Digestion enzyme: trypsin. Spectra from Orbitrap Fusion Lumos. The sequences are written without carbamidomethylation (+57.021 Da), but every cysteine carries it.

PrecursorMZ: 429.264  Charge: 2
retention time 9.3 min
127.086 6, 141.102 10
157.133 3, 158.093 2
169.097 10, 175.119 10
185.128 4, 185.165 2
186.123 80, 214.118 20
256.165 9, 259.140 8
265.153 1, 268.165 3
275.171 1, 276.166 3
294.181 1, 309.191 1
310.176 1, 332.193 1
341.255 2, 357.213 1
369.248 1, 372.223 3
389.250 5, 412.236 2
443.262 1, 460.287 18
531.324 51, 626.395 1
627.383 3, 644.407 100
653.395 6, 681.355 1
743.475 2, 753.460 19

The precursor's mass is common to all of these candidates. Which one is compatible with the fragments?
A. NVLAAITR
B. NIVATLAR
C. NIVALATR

Option: A; peptide: NVLAAITR. Matched fragment ions of the b and y series: 8 for A, 4 for B and 5 for C.

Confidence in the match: very high, 99%
Labelled peaks: {"157.13": "internal LA-CO", "158.09": "y_1-NH3", "175.12": "y_1", "185.13": "internal LA", "186.12": "a_2", "214.12": "b_2", "256.17": "internal LAA", "259.14": "y_2-NH3", "276.17": "y_2", "309.19": "b_3-H2O", "310.18": "b_3-NH3", "357.21": "internal AAIT", "369.25": "internal LAAI", "372.22": "y_3-NH3", "389.25": "y_3", "443.26": "y_4-NH3", "460.29": "y_4", "531.32": "y_5", "626.40": "y_6-H2O", "627.38": "y_6-NH3", "644.41": "y_6", "743.48": "y_7"}